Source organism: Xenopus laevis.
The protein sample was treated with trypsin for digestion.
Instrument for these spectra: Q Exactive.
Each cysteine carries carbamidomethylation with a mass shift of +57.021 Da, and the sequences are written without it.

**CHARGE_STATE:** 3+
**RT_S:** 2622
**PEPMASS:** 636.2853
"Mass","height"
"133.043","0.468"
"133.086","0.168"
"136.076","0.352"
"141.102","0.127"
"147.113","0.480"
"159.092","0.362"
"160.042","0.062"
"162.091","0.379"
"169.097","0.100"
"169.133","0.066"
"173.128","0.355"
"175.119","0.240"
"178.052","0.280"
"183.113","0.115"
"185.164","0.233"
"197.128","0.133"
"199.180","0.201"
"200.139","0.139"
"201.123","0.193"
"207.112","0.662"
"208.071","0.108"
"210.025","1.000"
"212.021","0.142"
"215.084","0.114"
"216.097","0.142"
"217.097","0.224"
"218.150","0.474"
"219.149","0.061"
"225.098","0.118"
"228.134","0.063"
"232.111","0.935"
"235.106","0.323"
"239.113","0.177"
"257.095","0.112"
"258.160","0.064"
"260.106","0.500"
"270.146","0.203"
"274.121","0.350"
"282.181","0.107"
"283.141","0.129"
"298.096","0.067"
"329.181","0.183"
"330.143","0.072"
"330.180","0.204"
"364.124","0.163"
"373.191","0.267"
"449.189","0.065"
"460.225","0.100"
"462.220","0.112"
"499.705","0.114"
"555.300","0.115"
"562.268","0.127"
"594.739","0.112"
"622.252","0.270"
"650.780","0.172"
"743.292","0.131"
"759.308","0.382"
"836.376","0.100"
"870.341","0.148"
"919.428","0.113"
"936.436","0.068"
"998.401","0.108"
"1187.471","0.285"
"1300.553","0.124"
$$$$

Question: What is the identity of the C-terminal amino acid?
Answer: K, that is, lysine.

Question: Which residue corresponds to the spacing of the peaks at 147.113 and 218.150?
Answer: Here the gap is 71.037, a match for alanine (A) with its residue mass of 71.037.

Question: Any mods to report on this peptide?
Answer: None to report.

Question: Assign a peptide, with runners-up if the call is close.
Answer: FSLCVLGDQQHCDEAK
Estimated probability: 0.99
Next best: none in contention

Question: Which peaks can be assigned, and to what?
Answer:
y1: 147.11
y2: 218.15
y4: 462.22
y5: 622.25
y6: 759.31
y10: 1187.47
y11: 1300.55
y11(2+): 650.78
b2: 235.11
y2-H2O: 200.14
y2-NH3: 201.12
y3-H2O: 329.18
y7-NH3: 870.34
y8-NH3: 998.40
y8-NH3(2+): 499.71
b2-H2O: 217.10
b3-H2O: 330.18
a2: 207.11
internal LCV: 373.19
internal SLCV: 460.23
Imm-C(cam): 133.04

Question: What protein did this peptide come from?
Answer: Large ribosomal subunit protein uL1 (rpl10a, Q7ZYS8), residues 63 to 78 (other genes whose proteins hold it: 1).